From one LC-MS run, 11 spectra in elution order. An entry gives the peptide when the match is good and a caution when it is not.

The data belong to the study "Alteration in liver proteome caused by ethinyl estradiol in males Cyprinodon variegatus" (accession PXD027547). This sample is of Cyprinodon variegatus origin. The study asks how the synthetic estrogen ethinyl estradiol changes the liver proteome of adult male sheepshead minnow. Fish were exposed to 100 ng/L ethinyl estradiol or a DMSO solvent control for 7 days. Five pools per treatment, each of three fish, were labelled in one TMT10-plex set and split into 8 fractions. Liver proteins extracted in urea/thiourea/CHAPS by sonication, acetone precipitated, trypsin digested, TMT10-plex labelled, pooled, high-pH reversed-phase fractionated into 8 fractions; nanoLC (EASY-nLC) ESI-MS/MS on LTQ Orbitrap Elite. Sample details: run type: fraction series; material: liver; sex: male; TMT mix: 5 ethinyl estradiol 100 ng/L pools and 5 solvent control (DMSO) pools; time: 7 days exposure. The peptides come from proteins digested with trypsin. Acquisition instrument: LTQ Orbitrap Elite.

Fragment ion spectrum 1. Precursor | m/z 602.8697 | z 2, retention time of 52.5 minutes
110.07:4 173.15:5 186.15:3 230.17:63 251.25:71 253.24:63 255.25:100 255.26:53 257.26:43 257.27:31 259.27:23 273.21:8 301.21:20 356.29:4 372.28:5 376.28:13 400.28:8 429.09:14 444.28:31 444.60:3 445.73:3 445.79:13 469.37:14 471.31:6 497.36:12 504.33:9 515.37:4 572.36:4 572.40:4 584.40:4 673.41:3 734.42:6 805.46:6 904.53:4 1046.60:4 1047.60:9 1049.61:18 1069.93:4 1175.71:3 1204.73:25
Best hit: [+229.1629]-AVATEQK[+229.1629] 0.85
Formula: C47[13C]8H95N11[15N]2O16; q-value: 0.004; Specificity: one end was not made by the enzyme
Peaks accounted for: 376.28 is y1; 504.33 is y2; 734.42 is y4; 805.46 is y5; 904.53 is y6; 301.21 is b1; 400.28 is b2; 471.31 is b3; 572.36 is b4; 273.21 is a1; 372.28 is a2; 1204.73 is p; 230.17 is whole tag

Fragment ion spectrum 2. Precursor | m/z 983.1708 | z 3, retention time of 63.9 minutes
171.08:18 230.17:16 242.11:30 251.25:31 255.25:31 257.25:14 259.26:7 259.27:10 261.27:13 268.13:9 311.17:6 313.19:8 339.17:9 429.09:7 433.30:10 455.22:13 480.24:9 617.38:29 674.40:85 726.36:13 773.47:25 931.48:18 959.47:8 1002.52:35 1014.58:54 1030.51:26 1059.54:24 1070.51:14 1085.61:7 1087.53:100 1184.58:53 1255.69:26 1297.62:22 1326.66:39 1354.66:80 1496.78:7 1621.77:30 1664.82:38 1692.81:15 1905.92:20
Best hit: [+229.1629]-GDRGESGAAGPP[+15.9949]GPP[+15.9949]GAP[+15.9949]GAP[+15.9949]GAVGPSGK[+229.1629] 0.70
Peaks accounted for: 433.30 is y2; 617.38 is y4; 674.40 is y5; 773.47 is y6; 1014.58 is y9; 1085.61 is y10; 1255.69 is y12; 1496.78 is y15; 959.47 is b8; 480.24 is b8²⁺; 1030.51 is b9; 1087.53 is b10; 1184.58 is b11; 1354.66 is b13; 726.36 is b14²⁺; 1621.77 is b16; 1692.81 is b17; 1070.51 is b10-NH3; 931.48 is a8; 1002.52 is a9; 1059.54 is a10; 1326.66 is a13; 1664.82 is a17; 171.08 is int(P[+15.9949]G); 242.11 is int(P[+15.9949]GA); 268.13 is int(GPP[+15.9949]); 339.17 is int(AGPP[+15.9949]); 230.17 is whole tag

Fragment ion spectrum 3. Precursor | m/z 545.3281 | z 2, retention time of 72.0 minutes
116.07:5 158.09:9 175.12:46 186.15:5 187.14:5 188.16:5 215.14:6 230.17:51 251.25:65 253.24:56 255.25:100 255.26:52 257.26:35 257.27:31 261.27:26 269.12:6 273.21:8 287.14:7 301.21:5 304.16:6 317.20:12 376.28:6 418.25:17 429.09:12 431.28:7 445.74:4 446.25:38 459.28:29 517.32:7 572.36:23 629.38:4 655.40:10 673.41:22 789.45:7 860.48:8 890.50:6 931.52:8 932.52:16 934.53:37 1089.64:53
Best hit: [+229.1629]-ASAITIQ[+0.9840]R 0.99
Formula: C44[13C]4H85N12[15N]O15; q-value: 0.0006
Peaks accounted for: 175.12 is y1; 304.16 is y2; 789.45 is y7; 301.21 is b1; 459.28 is b3; 572.36 is b4; 673.41 is b5; 158.09 is y1-NH3; 287.14 is y2-NH3; 655.40 is b5-H2O; 273.21 is a1; 431.28 is a3; 230.17 is whole tag

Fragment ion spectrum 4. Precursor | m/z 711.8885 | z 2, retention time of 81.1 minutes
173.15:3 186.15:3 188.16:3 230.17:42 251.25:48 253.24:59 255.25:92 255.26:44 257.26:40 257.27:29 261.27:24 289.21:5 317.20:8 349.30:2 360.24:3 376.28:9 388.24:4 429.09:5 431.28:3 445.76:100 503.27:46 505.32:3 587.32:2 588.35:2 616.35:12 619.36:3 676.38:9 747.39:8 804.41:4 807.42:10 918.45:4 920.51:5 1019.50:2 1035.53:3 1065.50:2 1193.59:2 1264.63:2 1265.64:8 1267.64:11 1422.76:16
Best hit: [+229.1629]-SADIMGNEK[+229.1629] 0.99
Formula: C54[13C]8H105N13[15N]2O20S; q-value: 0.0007; Specificity: one end was not made by the enzyme
Peaks accounted for: 376.28 is y1; 505.32 is y2; 619.36 is y3; 676.38 is y4; 807.42 is y5; 920.51 is y6; 1035.53 is y7; 317.20 is b1; 388.24 is b2; 503.27 is b3; 616.35 is b4; 747.39 is b5; 804.41 is b6; 918.45 is b7; 289.21 is a1; 360.24 is a2; 588.35 is a4; 1422.76 is p; 230.17 is whole tag

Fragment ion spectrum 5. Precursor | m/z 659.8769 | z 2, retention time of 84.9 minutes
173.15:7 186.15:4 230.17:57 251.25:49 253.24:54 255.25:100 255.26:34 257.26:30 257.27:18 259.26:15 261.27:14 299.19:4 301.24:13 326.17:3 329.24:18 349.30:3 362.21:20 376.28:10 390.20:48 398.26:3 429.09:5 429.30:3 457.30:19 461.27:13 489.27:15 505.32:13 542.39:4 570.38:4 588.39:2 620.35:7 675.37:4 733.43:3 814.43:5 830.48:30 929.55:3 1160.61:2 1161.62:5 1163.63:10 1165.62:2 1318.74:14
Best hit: [+229.1629]-C[+57.0215]VPLDEK[+229.1629] 0.99
Formula: C52[13C]8H101N11[15N]2O17S; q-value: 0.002; Specificity: one end was not made by the enzyme
Peaks accounted for: 376.28 is y1; 505.32 is y2; 620.35 is y3; 733.43 is y4; 830.48 is y5; 929.55 is y6; 390.20 is b1; 489.27 is b2; 814.43 is b5; 362.21 is a1; 461.27 is a2; 1318.74 is p; 326.17 is int(PLD); 230.17 is whole tag

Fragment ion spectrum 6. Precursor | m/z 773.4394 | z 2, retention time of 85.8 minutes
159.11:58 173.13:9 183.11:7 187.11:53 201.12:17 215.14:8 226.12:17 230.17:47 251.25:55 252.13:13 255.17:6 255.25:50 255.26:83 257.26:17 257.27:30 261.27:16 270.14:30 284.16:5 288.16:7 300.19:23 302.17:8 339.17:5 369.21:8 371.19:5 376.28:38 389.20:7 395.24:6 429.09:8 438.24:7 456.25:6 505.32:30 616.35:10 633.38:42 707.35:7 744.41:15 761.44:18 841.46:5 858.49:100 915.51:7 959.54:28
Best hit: SVISSITPQQEK[+229.1629] 0.99
Formula: C64[13C]4H117N16[15N]O23; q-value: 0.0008
Peaks accounted for: 376.28 is y1; 505.32 is y2; 633.38 is y3; 761.44 is y4; 858.49 is y5; 959.54 is y6; 187.11 is b2; 300.19 is b3; 616.35 is y3-NH3; 744.41 is y4-NH3; 841.46 is y5-NH3; 369.21 is b4-H2O; 456.25 is b5-H2O; 159.11 is a2; 173.13 is int(IS-CO); 183.11 is int(IS-H2O); 201.12 is int(IS); 215.14 is int(IT); 226.12 is int(PQ); 270.14 is int(ISS-H2O); 284.16 is int(SIT-H2O); 288.16 is int(ISS); 302.17 is int(SIT); 389.20 is int(SSIT); 230.17 is whole tag

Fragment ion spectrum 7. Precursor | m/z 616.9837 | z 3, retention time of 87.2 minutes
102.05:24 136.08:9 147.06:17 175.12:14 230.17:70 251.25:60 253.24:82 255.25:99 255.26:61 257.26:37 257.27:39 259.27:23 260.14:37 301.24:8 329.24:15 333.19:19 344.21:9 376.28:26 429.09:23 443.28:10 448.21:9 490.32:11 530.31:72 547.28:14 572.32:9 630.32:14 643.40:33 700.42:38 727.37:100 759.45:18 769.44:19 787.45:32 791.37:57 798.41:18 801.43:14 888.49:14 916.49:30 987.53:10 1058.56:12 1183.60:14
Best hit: [+229.1629]-VGSGLGSEAAPM[+15.9949]VDSAR 0.40; else [+229.1629]-VGSGLGSEAAP[+15.9949]MVDSAR 0.30
The fragments leave the site open.
Peaks accounted for, assuming the first: 175.12 is y1; 333.19 is y3; 448.21 is y4; 547.28 is y5; 791.37 is y7; 329.24 is b1; 530.31 is b4; 643.40 is b5; 700.42 is b6; 787.45 is b7; 916.49 is b8; 987.53 is b9; 1058.56 is b10; 630.32 is y6-CH4SO; 727.37 is y7-CH4SO; 798.41 is y8-CH4SO; 769.44 is b7-H2O; 301.24 is a1; 759.45 is a7; 888.49 is a8; 102.05 is E immonium; 230.17 is whole tag

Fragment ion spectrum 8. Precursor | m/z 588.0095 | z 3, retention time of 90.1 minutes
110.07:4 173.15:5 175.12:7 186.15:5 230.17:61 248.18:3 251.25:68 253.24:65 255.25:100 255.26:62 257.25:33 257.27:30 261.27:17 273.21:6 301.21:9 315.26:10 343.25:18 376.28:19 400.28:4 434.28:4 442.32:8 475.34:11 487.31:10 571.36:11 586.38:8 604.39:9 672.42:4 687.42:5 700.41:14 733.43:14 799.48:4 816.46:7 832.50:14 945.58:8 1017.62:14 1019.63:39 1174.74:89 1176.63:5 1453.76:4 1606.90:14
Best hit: [+229.1629]-AVSVTELEDGK[+229.1629]R 0.85
Formula: C70[13C]8H134N18[15N]2O25; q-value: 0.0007; Specificity: one end was not made by the enzyme
Peaks accounted for: 175.12 is y1; 1176.63 is y8; 301.21 is b1; 400.28 is b2; 487.31 is b3; 586.38 is b4; 687.42 is b5; 816.46 is b6; 273.21 is a1; 230.17 is whole tag

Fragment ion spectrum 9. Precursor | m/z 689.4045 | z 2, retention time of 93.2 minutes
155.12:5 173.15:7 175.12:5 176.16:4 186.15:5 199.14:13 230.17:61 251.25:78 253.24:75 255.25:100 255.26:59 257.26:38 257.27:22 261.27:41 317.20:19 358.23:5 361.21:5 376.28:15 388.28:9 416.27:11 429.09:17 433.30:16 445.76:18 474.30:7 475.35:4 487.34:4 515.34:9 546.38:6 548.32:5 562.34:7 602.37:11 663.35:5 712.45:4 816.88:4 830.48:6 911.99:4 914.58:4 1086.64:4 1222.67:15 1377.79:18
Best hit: [+229.1629]-SVVSLDN[+0.9840]GK[+229.1629] 0.90
Formula: C54[13C]8H106N12[15N]2O20; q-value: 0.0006
Peaks accounted for: 376.28 is y1; 433.30 is y2; 548.32 is y3; 663.35 is y4; 317.20 is b1; 416.27 is b2; 515.34 is b3; 602.37 is b4; 830.48 is b6; 388.28 is a2; 487.34 is a3; 1377.79 is p; 230.17 is whole tag

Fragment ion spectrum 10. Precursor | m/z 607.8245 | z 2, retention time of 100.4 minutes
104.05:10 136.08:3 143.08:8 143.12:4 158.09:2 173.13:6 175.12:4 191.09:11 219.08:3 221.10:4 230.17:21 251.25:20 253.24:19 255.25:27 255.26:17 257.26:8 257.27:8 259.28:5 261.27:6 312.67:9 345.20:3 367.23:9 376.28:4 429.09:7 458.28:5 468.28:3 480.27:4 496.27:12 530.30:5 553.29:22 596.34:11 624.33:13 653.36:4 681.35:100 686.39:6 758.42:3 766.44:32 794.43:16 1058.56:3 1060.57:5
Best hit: [+229.1629]-HEGAGILSMA 0.99
Formula: C49[13C]4H88N13[15N]O16S; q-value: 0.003; Specificity: one end was not made by the enzyme
Peaks accounted for: 221.10 is y2; 367.23 is b1; 496.27 is b2; 553.29 is b3; 624.33 is b4; 681.35 is b5; 794.43 is b6; 468.28 is a2; 596.34 is a4; 653.36 is a5; 766.44 is a6; 191.09 is int(SM-CO); 219.08 is int(SM); 104.05 is M immonium; 230.17 is whole tag

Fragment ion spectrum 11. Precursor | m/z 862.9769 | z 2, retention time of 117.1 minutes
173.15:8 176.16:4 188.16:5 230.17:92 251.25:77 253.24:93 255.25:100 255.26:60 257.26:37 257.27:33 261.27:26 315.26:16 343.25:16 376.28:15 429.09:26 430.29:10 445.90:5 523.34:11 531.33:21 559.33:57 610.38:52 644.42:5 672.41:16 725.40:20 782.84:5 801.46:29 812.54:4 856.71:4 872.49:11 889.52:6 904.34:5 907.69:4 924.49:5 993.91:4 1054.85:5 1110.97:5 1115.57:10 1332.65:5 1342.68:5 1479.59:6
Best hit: [+229.1629]-LSEIEAQN[+0.9840]SFK[+229.1629] 0.99
Formula: C71[13C]8H127N15[15N]2O25; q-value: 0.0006
Peaks accounted for: 376.28 is y1; 523.34 is y2; 610.38 is y3; 725.40 is y4; 924.49 is y6; 343.25 is b1; 430.29 is b2; 559.33 is b3; 672.41 is b4; 801.46 is b5; 872.49 is b6; 1115.57 is b8; 1332.65 is b10-NH3; 315.26 is a1; 531.33 is a3; 644.42 is a4; 230.17 is whole tag